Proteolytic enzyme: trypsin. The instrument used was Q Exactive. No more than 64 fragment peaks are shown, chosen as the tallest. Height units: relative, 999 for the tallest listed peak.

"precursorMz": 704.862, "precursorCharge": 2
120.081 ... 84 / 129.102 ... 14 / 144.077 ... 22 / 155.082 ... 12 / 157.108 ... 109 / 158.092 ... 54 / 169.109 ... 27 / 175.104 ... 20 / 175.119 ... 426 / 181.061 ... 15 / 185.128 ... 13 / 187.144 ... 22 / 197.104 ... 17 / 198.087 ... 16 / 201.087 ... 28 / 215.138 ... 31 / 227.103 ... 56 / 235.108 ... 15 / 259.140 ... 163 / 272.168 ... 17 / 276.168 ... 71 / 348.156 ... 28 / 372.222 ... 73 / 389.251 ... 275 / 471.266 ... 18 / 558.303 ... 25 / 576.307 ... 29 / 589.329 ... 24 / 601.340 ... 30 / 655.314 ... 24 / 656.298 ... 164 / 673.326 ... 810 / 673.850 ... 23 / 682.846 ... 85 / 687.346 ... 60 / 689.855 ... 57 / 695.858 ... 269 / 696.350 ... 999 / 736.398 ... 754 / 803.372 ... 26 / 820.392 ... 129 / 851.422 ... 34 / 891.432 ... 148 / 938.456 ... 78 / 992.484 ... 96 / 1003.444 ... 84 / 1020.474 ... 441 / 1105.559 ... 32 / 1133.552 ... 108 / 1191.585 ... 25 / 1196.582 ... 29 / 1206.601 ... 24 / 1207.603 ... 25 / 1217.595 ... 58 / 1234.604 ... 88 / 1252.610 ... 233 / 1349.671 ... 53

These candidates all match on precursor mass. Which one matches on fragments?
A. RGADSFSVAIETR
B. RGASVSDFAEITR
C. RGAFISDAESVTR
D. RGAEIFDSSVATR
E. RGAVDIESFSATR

(B)

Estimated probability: 99%
Peak labels:
- 120.081: F immonium
- 157.108: y(1)-H2O
- 158.092: y(1)-NH3
- 175.119: y(1)
- 187.144: int. IT-CO
- 197.104: b(2)-NH3
- 201.087: int. AE
- 215.138: int. IT
- 259.140: y(2)-NH3
- 276.168: y(2)
- 348.156: int. FAE
- 372.222: y(3)-NH3
- 389.251: y(3)
- 471.266: b(5)
- 558.303: b(6)
- 589.329: y(5)
- 655.314: b(7)-H2O
- 656.298: b(7)-NH3
- 673.326: b(7)
- 695.858: prec-H2O++
- 696.350: prec-NH3++
- 736.398: y(6)
- 803.372: b(8)-NH3
- 820.392: b(8)
- 851.422: y(7)
- 891.432: b(9)
- 938.456: y(8)
- 992.484: a(10)
- 1003.444: b(10)-NH3
- 1020.474: b(10)
- 1105.559: a(11)
- 1133.552: b(11)
- 1206.601: a(12)
- 1207.603: a(12) isotope
- 1234.604: b(12)
- 1252.610: y(12)